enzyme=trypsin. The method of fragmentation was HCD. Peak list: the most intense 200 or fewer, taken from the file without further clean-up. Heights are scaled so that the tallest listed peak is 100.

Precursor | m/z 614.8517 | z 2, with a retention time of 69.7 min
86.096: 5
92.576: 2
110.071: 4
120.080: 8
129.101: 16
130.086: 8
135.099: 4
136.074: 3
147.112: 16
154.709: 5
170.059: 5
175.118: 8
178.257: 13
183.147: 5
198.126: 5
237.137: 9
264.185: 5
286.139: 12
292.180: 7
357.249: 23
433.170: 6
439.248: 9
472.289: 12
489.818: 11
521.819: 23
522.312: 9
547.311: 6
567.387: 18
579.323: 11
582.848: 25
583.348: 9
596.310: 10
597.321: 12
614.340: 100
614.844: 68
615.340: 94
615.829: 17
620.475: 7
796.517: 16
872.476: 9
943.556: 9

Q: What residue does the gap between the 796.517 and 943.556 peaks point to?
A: Measured gap 147.039 versus residue mass 147.035: a match to methionine (M) with oxidation.

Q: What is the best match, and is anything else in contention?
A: ADVM(+15.99)TKPLPIK [0.99]

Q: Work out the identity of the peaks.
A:
immonium L/I 86.10
y1-H2O 129.10
y1-NH3 130.09
y1 147.11
b3 286.14
y3 357.25
b4 433.17
y8^2 472.29
y9-CH4SO^2 489.82
y9^2 521.82
y5 567.39
y10^2 579.32
precursor-CH4SO^2 582.85
precursor-CH4SO^2+i 583.35
precursor^2 614.84
y7 796.52
y8 943.56

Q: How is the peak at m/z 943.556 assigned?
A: Peak m/z 943.556 -> y8: the last 8 residues (MTKPLPIK), charge 1+.

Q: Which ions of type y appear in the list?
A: y1, y3, y5, y7, y8, y9 and y10.